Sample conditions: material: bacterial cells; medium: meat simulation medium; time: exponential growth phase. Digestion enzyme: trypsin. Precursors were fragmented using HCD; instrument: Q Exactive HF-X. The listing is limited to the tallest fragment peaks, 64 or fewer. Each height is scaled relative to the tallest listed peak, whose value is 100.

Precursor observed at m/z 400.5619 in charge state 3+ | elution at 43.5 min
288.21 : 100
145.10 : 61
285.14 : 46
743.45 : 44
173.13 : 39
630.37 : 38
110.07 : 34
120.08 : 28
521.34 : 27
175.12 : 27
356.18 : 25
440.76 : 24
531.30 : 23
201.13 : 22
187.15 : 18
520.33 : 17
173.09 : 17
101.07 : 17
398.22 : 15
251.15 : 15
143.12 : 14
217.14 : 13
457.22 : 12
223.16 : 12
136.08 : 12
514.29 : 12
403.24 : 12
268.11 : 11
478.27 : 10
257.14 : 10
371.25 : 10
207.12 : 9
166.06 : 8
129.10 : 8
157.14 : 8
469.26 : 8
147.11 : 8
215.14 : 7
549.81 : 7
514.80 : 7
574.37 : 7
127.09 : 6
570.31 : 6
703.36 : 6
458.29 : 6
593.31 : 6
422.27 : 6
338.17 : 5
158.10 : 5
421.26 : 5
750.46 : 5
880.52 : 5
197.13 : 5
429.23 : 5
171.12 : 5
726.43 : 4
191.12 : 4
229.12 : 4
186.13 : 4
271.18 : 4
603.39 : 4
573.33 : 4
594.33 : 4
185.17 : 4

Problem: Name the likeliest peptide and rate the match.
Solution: {"TAFHIVQDLR": "secure"}

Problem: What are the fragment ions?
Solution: 101.07 is Q immonium; 110.07 is H immonium; 120.08 is F immonium; 145.10 is a2; 158.10 is y1-NH3; 173.09 is b2; 175.12 is y1; 201.13 is internal-DL-CO; 223.16 is internal-HI-CO; 229.12 is internal-DL; 251.15 is internal-HI; 257.14 is y4-H2O++; 271.18 is y2-NH3; 285.14 is internal-FH; 288.21 is y2; 356.18 is internal-AFH; 398.22 is internal-FHI; 403.24 is y3; 429.23 is a4; 440.76 is y7++; 457.22 is b4; 469.26 is internal-AFHI; 531.30 is y4; 549.81 is y9++; 570.31 is b5; 630.37 is y5; 726.43 is y6-NH3; 743.45 is y6; 880.52 is y7